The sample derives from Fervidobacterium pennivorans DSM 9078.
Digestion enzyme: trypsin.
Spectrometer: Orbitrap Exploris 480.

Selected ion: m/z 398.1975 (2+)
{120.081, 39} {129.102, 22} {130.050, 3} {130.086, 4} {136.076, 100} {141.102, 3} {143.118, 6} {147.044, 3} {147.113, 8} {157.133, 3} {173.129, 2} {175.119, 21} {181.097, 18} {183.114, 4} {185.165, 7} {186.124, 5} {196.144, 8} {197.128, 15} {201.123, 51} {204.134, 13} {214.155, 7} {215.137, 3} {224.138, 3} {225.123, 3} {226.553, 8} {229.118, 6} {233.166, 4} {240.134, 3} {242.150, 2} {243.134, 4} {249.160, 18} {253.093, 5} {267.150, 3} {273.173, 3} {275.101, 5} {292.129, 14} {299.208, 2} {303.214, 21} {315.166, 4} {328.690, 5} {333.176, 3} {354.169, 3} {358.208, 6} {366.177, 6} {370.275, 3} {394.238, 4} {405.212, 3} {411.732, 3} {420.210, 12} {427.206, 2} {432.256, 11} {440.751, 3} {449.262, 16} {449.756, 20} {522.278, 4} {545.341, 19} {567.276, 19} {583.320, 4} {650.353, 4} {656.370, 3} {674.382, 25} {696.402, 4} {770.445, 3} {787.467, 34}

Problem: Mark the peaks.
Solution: 120.08 -> imm(F); 129.10 -> y1-H2O+; 130.09 -> y1-NH3+; 147.11 -> y1+; 186.12 -> y2-H2O+; 201.12 -> a2+; 204.13 -> y2+; 229.12 -> b2+; 315.17 -> y3-H2O+; 333.18 -> y3+; 420.21 -> y4+; 567.28 -> y5+

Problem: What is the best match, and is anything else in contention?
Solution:
1. DLFSEGK, 0.98
Probable co-eluting peptide: LYQLELEKR (3+), giving 175.12 -> y1+; 303.21 -> y2+; 405.21 -> b3+; 432.26 -> y3+; 545.34 -> y4+; 674.38 -> y5+; 787.47 -> y6+